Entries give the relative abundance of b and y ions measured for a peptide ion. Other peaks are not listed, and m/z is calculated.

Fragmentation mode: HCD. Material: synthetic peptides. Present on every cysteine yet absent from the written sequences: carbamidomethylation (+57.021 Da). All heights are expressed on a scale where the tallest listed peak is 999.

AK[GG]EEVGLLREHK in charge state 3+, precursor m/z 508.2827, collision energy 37
147.113(619) = y1
284.172(230) = y2
285.161(40) = y4++
314.182(90) = b2
413.214(40) = y3
426.756(140) = y7++
443.225(100) = b3
476.290(350) = y8++
540.812(270) = y9++
569.315(230) = y4
605.333(999) = y10++
682.399(370) = y5
726.402(60) = y11++
795.484(100) = y6
852.505(839) = y7
951.573(390) = y8
1080.616(130) = y9
1209.659(90) = y10

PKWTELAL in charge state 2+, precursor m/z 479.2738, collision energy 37
132.102(999) = y1
203.139(440) = y2
226.155(410) = b2
321.666(40) = b5++
378.208(20) = b6++
412.234(170) = b3
513.282(80) = b4
642.325(240) = b5
755.409(130) = b6
826.446(70) = b7

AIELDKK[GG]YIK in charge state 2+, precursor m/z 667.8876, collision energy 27
147.113(430) = y1
185.128(539) = b2
260.197(190) = y2
314.171(370) = b3
423.260(120) = y3
454.764(50) = y6++
511.306(260) = y7++
542.282(100) = b5
575.827(999) = y8++
594.835(50) = b9++
632.369(260) = y9++
665.398(160) = y4
793.493(310) = y5
908.520(509) = y6
1021.604(490) = y7
1075.578(270) = b8
1150.647(759) = y8
1188.662(410) = b9